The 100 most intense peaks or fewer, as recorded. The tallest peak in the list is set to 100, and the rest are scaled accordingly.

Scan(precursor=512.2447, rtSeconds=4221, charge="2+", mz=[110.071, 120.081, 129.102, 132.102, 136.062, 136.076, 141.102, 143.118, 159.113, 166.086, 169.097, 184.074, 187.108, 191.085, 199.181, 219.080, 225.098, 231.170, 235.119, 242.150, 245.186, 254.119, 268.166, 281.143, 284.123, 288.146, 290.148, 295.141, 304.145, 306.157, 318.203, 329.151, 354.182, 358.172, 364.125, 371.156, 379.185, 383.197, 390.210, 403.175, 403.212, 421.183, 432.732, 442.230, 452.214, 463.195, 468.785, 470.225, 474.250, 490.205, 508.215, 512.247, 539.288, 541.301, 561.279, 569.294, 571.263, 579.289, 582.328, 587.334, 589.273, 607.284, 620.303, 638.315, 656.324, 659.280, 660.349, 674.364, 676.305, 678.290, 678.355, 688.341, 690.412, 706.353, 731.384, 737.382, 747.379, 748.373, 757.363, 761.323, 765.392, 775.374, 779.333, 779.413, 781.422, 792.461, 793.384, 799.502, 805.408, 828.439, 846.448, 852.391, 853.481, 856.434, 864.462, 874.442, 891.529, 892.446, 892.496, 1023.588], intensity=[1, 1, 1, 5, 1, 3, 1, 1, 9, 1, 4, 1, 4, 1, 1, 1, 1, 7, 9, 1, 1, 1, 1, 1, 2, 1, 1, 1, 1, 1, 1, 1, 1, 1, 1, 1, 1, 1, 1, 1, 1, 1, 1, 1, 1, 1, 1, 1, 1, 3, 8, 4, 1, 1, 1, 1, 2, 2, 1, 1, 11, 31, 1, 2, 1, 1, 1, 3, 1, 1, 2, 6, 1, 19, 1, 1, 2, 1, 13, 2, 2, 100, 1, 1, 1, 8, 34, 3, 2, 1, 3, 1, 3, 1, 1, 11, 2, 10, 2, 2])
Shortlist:
- MSMSIAPRM	0.90
Mods: none; Chemical formula: C41H74N12O12S3; Mass error: +3.6 ppm; Matched intensity: 9%; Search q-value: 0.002; Protein: DNA-directed RNA polymerase II subunit RPB2 (POLR2B, P30876); Position in protein: 1163-1171; Organism: Homo sapiens; Measured neutral mass: 1022.475 Da
Annotation: 191.085 -> a2 | 219.080 -> b2 | 306.157 -> y2 | 403.212 -> y3 | 474.250 -> y4 | 512.247 -> prec^2+ | 587.334 -> y5 | 674.364 -> y6 | 805.408 -> y7 | 856.434 -> b8-18 | 874.442 -> b8 | 892.446 -> y8
Probably mixed in: HPADSVVSVL (2+, m/z 512.28): 132.102 -> y1 | 231.170 -> y2 | 235.119 -> b2 | 318.203 -> y3 | 421.183 -> b4 | 508.215 -> b5 | 607.284 -> b6 | 706.353 -> b7 | 793.384 -> b8

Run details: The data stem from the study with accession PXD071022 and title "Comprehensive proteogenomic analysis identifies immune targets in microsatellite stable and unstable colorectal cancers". The sample was prepared from Homo sapiens. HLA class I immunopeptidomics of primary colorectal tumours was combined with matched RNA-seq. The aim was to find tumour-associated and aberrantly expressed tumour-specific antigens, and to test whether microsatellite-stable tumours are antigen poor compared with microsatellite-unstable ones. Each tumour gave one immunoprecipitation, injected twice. No digest: the peptides were measured without adding a protease. Measured on Orbitrap Ascend.